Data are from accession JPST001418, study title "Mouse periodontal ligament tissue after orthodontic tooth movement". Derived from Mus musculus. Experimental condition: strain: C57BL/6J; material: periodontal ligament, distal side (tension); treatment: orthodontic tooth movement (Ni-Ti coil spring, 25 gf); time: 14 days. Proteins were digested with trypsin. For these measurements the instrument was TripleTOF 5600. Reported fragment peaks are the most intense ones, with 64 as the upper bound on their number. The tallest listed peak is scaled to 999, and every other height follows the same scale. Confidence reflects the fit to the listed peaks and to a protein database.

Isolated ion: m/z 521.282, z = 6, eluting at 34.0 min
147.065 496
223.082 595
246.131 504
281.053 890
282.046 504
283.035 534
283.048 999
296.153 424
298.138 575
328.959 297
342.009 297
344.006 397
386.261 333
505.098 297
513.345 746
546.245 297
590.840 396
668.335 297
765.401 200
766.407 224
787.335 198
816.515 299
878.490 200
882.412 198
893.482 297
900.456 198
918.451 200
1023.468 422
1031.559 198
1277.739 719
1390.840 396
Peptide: KDGSASGTTLLEALDC(cam)ILPPTRPTDKPLR (confidence 0.90)
PTMs: carbamidomethylation on C16 | Chemical formula: C134H228N38O45S | Calculated mass: 3121.6441 Da | Explained intensity: 27% | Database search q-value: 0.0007 | Taxon: Mus musculus | Observed mass: 3121.648 Da | Order not fixed by the main ion series: K1-S6, G7-L10, L11-I17, P20-R22, P23-D25, K26-R29
Fragment matches: 513.345 y4; 1277.739 y11; 590.840 y10++; 1390.840 y12; 546.245 b6; 668.335 PTRPTD internal; 766.407 b22+++; 918.451 b10; 900.456 b10-H2O